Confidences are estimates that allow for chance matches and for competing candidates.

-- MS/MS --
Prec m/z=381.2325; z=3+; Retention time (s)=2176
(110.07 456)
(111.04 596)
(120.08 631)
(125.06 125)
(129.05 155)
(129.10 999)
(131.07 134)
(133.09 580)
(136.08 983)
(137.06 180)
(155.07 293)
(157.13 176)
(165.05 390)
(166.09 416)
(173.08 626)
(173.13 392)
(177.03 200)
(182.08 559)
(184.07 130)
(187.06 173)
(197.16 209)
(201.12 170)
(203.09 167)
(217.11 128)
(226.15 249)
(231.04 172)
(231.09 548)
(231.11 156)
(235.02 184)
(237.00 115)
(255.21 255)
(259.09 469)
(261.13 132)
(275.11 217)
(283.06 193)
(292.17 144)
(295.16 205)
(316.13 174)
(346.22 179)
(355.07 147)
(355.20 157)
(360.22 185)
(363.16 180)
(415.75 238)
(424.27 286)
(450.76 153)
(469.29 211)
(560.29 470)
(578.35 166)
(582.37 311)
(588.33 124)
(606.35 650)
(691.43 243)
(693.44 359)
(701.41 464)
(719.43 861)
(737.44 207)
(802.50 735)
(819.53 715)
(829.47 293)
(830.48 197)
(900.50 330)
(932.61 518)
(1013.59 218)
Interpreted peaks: 182.08 y1 +Y, 295.16 y2 +I, 588.33 y4 +RH, 701.41 y5 +I, 829.47 y6 +Q, 900.50 y7 +A, 450.76 y7²⁺, 1013.59 y8 +L, 424.27 b7²⁺, 693.44 b6-NH3, 415.75 b7-NH3²⁺, 469.29 internal AQIR, 110.07 immonium H, 136.08 immonium Y
Leading candidate: KLAQIRHIY, confident, 99%
Modifications: none
Theoretical neutral mass: 1140.6768 Da
Error: -1.0 ppm
Share of listed intensity explained: 24%
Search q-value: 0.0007
Order taken from the database: R6-H7

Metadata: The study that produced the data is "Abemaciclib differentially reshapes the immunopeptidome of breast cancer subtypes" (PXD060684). Organism: Homo sapiens. The study examines how the CDK4/6 inhibitor abemaciclib remodels the MHC class I immunopeptidome of breast cancer cells. This dataset covers HR+ CAMA-1 cells treated with abemaciclib or DMSO vehicle, with MHC-I associated peptides analysed by label-free LC-MS/MS. Experimental condition: strain: CAMA-1; material: cell line; health: breast adenocarcinoma (HR+); treatment: abemaciclib. Was there a digestion step? No, the peptides were measured without protease treatment. The spectra were recorded on LTQ FT.